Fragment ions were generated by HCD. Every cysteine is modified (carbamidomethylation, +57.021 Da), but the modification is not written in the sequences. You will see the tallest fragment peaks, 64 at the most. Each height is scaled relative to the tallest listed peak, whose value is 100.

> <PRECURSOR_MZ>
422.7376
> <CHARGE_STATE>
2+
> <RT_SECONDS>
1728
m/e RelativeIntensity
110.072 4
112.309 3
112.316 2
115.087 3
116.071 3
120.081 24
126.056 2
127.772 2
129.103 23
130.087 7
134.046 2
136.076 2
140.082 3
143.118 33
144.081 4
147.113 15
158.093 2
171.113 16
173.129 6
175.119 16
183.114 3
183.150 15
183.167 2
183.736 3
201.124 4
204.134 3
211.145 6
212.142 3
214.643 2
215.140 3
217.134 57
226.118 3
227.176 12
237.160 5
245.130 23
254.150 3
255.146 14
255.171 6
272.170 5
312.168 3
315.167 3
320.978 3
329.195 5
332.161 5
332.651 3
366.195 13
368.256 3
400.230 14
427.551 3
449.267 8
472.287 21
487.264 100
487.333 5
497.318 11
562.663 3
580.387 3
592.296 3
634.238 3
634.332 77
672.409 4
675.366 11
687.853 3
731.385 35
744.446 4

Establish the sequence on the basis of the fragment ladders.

The neutral mass of the precursor (m/z 422.7376, 2+) is 843.461 Da.

We read the y series from the C-terminus, starting from water plus a proton (19.018):
y1 175.119: +156.101 = R
y2 272.170: +97.051 = P
y3 329.195: +57.025 = G
y4 400.230: +71.035 = A
y5 487.264: +87.034 = S
y6 634.332: +147.068 = F
y7 731.385: +97.053 = P
Last y -> MH+ (whole peptide): 113.08 = L/I

It matches IPFSAGPR, which is 843.460 Da by calculation. Note that the steps do not separate L from I.

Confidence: almost certain, 99%
Fragment assignments: 120.081 (imm F); 158.093 (y1-NH3); 175.119 (y1); 183.150 (a2); 211.145 (b2); 217.134 (internal PF-CO); 226.118 (internal AGP); 245.130 (internal PF); 255.146 (y2-NH3); 272.170 (y2); 312.168 (y3-NH3); 329.195 (y3); 332.161 (internal PFS); 366.195 (y7++); 400.230 (y4); 487.264 (y5); 634.332 (y6); 731.385 (y7)